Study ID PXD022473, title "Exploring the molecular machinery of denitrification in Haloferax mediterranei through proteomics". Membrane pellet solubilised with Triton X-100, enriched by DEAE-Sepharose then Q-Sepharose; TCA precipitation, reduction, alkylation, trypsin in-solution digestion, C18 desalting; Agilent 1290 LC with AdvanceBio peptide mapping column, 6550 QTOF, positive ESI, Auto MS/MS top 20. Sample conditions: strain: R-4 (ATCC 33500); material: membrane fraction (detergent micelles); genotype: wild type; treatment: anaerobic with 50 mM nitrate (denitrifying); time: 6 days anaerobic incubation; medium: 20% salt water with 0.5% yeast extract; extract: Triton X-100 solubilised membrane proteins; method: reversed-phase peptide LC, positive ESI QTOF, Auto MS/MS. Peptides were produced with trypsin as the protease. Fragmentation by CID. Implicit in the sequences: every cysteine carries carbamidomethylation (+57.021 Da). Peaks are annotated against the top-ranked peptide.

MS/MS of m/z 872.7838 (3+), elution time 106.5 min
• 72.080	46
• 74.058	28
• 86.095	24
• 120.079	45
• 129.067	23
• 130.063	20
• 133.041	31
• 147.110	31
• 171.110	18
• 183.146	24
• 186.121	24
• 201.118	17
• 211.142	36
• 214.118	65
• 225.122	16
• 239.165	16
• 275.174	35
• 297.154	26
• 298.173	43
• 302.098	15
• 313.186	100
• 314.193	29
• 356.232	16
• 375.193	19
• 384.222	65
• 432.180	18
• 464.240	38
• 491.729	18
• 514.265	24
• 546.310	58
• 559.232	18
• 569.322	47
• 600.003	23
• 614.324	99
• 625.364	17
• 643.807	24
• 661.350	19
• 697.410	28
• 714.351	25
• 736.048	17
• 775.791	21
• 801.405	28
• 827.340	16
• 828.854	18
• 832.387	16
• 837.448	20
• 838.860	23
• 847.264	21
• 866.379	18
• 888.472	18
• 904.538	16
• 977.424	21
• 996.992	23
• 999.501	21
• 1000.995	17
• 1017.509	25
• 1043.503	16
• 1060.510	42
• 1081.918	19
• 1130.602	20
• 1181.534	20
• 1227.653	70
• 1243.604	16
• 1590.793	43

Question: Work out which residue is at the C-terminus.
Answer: Residue: lysine (K).

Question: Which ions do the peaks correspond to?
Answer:
- y1, 147.110
- y2, 275.174
- y6, 661.350
- y8, 888.472
- y9, 1017.509
- y10, 1130.602
- y11, 1227.653
- y11++, 614.324
- y14, 1590.793
- y20++, 1060.510
- b2, 214.118
- b3, 313.186
- b4, 384.222
- b7, 625.364
- y9-H2O, 999.501
- a2, 186.121
- internal VA, 171.110
- internal PI, 211.142
- imm V, 72.080
- imm L/I, 86.095
- imm F, 120.079
- imm C(cam), 133.041

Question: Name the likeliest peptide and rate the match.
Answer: NVVALGAACAVTDFPIENLDSALQK, high

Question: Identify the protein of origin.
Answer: 2-oxoglutarate synthase subunit KorA (korA, I3R2X3), residues 131 to 155.

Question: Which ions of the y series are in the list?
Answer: y1, y2, y6, y8, y9, y10, y11, y14 and y20.

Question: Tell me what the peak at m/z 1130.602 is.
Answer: The m/z 1130.602 peak is y10, meaning the last 10 residues (IENLDSALQK), charge 1+.